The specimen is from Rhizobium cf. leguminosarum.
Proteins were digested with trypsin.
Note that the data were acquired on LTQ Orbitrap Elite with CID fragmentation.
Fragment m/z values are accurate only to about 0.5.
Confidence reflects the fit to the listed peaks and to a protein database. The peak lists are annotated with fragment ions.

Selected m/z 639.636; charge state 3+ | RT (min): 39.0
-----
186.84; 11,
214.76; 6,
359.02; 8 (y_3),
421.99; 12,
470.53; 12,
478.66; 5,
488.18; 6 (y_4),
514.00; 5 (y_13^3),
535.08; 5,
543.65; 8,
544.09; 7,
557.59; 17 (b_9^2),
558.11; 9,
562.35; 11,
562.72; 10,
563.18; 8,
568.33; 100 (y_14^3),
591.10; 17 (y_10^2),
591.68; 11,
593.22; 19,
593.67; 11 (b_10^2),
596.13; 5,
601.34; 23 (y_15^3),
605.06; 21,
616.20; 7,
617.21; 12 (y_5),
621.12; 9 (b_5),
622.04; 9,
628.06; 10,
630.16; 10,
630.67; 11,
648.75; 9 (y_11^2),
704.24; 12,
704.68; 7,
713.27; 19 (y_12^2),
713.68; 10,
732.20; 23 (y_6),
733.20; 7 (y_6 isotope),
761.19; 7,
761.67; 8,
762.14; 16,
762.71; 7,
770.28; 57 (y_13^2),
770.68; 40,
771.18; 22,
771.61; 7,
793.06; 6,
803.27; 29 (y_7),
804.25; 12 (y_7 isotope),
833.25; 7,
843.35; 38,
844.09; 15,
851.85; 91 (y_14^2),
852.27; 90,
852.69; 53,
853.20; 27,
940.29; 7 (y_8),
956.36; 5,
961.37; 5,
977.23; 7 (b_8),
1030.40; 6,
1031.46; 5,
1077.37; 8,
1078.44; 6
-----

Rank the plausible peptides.
DVYNEDKLHADEEALR, secure

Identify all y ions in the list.
y3, y4, y5, y6, y7, y8, y10, y11, y12, y13, y14 and y15.

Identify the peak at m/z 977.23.
m/z 977.23 represents b_8, namely the first 8 residues (DVYNEDKL), charge 1+.

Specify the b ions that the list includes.
b5, b8, b9 and b10.

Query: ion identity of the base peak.
m/z 568.33: y_14^3, the last 14 residues (YNEDKLHADEEALR), charge 3+.